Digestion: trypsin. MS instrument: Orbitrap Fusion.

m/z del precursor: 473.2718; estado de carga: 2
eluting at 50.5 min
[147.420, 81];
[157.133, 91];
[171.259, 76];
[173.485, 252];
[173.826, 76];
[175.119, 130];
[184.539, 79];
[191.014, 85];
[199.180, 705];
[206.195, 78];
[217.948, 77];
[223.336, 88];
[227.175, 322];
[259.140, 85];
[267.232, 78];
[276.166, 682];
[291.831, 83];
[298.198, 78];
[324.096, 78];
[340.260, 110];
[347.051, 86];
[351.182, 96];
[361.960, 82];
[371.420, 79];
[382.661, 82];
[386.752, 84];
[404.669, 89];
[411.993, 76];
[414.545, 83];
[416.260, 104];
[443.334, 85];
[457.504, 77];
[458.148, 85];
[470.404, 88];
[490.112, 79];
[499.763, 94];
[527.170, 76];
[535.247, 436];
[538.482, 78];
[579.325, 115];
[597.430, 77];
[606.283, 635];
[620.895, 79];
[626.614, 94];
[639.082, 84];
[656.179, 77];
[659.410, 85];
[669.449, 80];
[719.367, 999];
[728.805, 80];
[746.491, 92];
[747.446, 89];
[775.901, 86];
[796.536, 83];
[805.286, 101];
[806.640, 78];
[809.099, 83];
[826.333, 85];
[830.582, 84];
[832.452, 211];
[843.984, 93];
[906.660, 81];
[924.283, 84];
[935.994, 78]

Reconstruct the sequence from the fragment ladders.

Since the precursor at m/z 473.2718 has charge 2+, its neutral mass is 944.529 Da.

The y series goes from the C-terminus, and its starting value is water plus a proton (19.018):
y1 175.119: +156.101 = R
y2 276.166: +101.047 = T
y(n) 535.247: +259.081 = a gap (could be M + Q, in either order)
y(n) 606.283: +71.036 = A
y(n) 719.367: +113.084 = L/I
y(n) 832.452: +113.085 = L/I
From the final y ion to the full peptide (MH+): 113.08 = L/I

b ions, from the N-terminus, starting at a proton (1.007):
b2 227.175: +226.168 = possibly L/I + L/I
b3 340.260: +113.085 = L/I

These steps get as far as LLLA[259.081]TR, leaving the gaps open. I and L are not distinguished.

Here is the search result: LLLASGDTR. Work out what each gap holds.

259.081 Da is SGD, whose residues add up to 259.080.
Calculated mass 944.529 Da; observed 944.529 Da.

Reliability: 99%
Labelled peaks: 175.12 y1, 276.17 y2, 535.25 y5, 606.28 y6, 719.37 y7, 832.45 y8, 227.18 b2, 340.26 b3, 259.14 y2-NH3, 351.18 y7-H2O²⁺, 199.18 a2